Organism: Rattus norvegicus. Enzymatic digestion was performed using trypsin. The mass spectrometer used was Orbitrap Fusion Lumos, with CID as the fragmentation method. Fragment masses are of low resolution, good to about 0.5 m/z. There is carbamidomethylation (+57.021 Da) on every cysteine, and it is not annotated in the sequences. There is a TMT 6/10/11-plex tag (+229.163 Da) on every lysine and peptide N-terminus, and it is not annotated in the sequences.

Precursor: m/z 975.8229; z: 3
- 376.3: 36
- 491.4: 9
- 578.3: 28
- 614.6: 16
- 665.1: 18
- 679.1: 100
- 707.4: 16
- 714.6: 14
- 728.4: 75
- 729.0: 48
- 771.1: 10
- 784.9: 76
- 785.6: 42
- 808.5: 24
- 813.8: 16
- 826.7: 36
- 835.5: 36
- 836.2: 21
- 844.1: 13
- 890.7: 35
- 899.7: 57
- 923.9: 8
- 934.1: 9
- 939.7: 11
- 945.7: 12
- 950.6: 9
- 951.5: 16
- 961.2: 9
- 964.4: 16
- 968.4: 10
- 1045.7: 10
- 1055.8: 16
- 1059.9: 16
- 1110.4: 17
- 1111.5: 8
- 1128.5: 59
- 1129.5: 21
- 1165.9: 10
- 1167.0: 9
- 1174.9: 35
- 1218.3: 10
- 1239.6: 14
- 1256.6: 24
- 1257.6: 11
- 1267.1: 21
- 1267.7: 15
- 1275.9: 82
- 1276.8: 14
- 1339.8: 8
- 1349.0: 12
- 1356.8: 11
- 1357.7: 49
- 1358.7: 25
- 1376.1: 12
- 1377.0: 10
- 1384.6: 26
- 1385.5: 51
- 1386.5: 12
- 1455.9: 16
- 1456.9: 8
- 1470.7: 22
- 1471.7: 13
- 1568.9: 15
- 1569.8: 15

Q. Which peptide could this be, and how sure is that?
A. YAEKYNEVLTQCCTESDK [0.99]

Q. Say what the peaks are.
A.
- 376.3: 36 y1
- 491.4: 9 y2
- 578.3: 28 y3
- 614.6: 16 b6(2+)
- 665.1: 18 ?
- 679.1: 100 b7(2+) or y9(2+)
- 707.4: 16 y4
- 714.6: 14 ?
- 728.4: 75 b8(2+)
- 729.0: 48 ?
- 771.1: 10 ?
- 784.9: 76 b9(2+)
- 785.6: 42 y11(2+)
- 808.5: 24 y5
- 813.8: 16 ?
- 826.7: 36 b10-H2O(2+)
- 835.5: 36 b10(2+)
- 836.2: 21 ?
- 844.1: 13 ?
- 890.7: 35 b11-H2O(2+)
- 899.7: 57 b11(2+)
- 923.9: 8 ?
- 934.1: 9 ?
- 939.7: 11 ?
- 945.7: 12 ?
- 950.6: 9 b4
- 951.5: 16 y6-NH3
- 961.2: 9 ?
- 964.4: 16 ?
- 968.4: 10 y6
- 1045.7: 10 ?
- 1055.8: 16 ?
- 1059.9: 16 b13(2+)
- 1110.4: 17 b14(2+) or y7-H2O
- 1111.5: 8 ?
- 1128.5: 59 y7
- 1129.5: 21 y7 isotope
- 1165.9: 10 ?
- 1167.0: 9 ?
- 1174.9: 35 b15(2+)
- 1218.3: 10 b16(2+)
- 1239.6: 14 y8-NH3
- 1256.6: 24 y8
- 1257.6: 11 y8 isotope
- 1267.1: 21 ?
- 1267.7: 15 ?
- 1275.9: 82 b17(2+)
- 1276.8: 14 ?
- 1339.8: 8 ?
- 1349.0: 12 ?
- 1356.8: 11 b7
- 1357.7: 49 y9
- 1358.7: 25 y9 isotope
- 1376.1: 12 ?
- 1377.0: 10 ?
- 1384.6: 26 ?
- 1385.5: 51 ?
- 1386.5: 12 ?
- 1455.9: 16 b8
- 1456.9: 8 b8 isotope
- 1470.7: 22 y10
- 1471.7: 13 y10 isotope
- 1568.9: 15 b9
- 1569.8: 15 ?